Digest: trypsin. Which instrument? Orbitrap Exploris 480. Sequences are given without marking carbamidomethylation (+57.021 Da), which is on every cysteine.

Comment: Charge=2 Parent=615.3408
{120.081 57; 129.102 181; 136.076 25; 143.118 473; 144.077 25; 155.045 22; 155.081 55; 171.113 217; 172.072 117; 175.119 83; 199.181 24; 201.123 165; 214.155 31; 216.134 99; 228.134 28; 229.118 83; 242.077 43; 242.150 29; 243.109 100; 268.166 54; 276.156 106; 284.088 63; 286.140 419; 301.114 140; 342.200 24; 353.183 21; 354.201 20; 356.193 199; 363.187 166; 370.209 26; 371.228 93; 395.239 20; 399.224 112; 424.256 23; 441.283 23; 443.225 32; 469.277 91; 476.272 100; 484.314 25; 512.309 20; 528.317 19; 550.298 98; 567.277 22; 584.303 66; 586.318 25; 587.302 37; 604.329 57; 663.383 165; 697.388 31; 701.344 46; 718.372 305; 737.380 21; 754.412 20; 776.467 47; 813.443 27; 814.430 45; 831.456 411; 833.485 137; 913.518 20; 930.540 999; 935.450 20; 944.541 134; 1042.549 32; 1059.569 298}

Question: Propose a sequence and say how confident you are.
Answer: GLDILNQISKE - very high, 99%

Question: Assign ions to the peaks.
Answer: a2 = 143.12 | b2 = 171.11 | internal-IS = 201.12 | internal-QI-28 = 214.16 | internal-SK = 216.13 | internal-LN = 228.13 | internal-LD = 229.12 | internal-QI = 242.15 | internal-NQ = 243.11 | y2 = 276.16 | b3 = 286.14 | internal-LDI = 342.20 | internal-LNQ = 356.19 | y3 = 363.19 | a4 = 371.23 | b4 = 399.22 | internal-NQIS = 443.23 | internal-ILNQ = 469.28 | y4 = 476.27 | a5 = 484.31 | b5 = 512.31 | y5-18 = 586.32 | y5-17 = 587.30 | y5 = 604.33 | y6-17 = 701.34 | y6 = 718.37 | b7-17 = 737.38 | b7 = 754.41 | y7-18 = 813.44 | y7-17 = 814.43 | y7 = 831.46 | y8 = 944.54 | y9-17 = 1042.55 | y9 = 1059.57

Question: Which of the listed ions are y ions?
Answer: y2, y3, y4, y5, y6, y7, y8 and y9.